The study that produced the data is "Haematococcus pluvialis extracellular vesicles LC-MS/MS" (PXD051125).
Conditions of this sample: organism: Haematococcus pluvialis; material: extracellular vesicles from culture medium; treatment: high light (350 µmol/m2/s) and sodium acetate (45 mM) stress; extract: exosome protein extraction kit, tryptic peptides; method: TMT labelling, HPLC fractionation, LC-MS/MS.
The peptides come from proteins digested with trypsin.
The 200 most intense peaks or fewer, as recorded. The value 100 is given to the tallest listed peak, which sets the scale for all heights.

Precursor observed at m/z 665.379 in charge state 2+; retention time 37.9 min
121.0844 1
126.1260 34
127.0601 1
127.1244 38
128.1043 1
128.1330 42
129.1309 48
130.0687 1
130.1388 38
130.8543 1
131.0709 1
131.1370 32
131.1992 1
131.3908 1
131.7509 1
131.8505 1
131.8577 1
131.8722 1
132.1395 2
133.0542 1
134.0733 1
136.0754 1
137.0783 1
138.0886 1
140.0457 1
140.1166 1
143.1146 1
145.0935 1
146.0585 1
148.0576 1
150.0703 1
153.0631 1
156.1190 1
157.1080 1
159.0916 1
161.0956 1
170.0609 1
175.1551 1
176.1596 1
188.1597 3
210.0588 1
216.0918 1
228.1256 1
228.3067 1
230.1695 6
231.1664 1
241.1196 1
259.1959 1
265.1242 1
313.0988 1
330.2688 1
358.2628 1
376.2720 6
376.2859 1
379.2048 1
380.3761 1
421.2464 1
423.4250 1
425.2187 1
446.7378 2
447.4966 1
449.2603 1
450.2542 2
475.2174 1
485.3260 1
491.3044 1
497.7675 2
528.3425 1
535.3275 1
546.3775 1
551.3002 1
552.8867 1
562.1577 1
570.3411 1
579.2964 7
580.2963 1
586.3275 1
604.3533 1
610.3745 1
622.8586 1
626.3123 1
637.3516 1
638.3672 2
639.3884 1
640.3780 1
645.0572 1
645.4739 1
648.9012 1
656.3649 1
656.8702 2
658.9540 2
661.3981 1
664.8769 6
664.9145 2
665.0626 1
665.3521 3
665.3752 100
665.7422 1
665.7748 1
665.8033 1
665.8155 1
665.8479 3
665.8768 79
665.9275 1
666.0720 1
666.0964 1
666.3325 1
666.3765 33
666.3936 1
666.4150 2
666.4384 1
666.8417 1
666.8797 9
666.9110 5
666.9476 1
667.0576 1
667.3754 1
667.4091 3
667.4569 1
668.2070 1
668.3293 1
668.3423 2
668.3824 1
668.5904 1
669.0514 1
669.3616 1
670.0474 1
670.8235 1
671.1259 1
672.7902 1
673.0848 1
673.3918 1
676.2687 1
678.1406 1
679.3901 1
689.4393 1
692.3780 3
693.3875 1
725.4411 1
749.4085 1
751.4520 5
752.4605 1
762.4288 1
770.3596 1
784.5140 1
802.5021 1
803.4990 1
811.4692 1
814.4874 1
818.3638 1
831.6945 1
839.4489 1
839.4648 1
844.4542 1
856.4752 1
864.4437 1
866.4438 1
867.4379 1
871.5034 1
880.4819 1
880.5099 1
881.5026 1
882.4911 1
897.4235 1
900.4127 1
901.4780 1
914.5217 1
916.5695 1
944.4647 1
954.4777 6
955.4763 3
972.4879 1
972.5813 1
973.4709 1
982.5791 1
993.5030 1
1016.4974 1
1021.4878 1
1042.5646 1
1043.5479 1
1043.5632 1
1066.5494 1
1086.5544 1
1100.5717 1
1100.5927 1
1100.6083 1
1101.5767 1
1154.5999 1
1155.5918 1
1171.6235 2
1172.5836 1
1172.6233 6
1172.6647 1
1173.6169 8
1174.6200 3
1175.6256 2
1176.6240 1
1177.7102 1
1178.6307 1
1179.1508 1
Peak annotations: y1 +K[TMT6plex] at 376.27; y2 +D at 491.30; y3 +F at 638.37; y4 +L at 751.45; y5 +E at 880.51; y6 +Y at 1043.56; b2 +[TMT6plex]-GY at 450.25; b3 +E at 579.30; b4 +L at 692.38; b5 +F at 839.45; b6 +D at 954.48; y1-H2O at 358.26; a1 at 259.20; a3 at 551.30; p-H2O²⁺ at 656.36; p-NH3²⁺ at 656.87; p²⁺ at 665.38; immonium Y at 136.08; cleaved tag at 230.17; reporter ion at 126.13; reporter ion at 127.12; reporter ion at 128.13; reporter ion at 129.13; reporter ion at 130.14; reporter ion at 131.14; b3+i at 580.30; b4+i at 693.39; y4+i at 752.46; b6+i at 955.48
Candidate peptides:
- [TMT6plex]-GYELFDK[TMT6plex] (0.99)
Modified residues: a TMT 6/10/11-plex tag on the N-terminus and a TMT 6/10/11-plex tag on K7
Formula: C57[13C]8H98N10[15N]2O17
Explained intensity: 59%
Cleavages seen: 6 of 6
Measured neutral mass: 1328.743 Da
Order taken from the database: none